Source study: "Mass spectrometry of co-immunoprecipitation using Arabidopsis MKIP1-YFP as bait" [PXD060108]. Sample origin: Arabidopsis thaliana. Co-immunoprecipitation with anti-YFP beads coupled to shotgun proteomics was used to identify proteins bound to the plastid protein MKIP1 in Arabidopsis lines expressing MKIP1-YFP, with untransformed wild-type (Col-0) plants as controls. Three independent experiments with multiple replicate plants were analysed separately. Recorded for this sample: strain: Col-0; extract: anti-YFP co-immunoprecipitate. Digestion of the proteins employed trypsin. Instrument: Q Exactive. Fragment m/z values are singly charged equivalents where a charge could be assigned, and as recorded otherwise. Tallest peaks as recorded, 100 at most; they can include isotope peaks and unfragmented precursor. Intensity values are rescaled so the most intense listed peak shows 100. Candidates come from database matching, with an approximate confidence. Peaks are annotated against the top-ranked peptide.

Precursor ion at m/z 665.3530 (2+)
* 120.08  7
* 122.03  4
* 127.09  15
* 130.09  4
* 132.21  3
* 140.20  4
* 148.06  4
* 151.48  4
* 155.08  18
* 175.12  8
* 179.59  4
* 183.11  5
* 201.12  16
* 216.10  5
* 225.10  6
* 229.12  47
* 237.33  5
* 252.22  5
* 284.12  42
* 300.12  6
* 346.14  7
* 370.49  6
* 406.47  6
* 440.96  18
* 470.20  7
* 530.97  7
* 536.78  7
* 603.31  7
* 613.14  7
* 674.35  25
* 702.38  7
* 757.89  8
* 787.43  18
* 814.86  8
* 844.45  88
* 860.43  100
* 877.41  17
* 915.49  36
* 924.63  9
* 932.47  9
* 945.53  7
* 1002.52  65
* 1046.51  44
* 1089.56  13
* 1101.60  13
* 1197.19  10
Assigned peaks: 175.12: y(1) +R; 603.31: y(5); 674.35: y(6) +A; 787.43: y(7) +L; 844.45: y(8) +G; 915.49: y(9) +A; 1002.52: y(10) +S; 1101.60: y(11) +V; 229.12: b(2) +LD; 201.12: a(2); 216.10: int(SAG)
Top hit: LDVSAGLADAELR [99%]
Modified residues: none; Elemental formula: C56H96N16O21; Calculated mass: 1328.6936 Da; Error: -1.6 ppm; Matched intensity: 43%; Bond coverage: 8 of 12; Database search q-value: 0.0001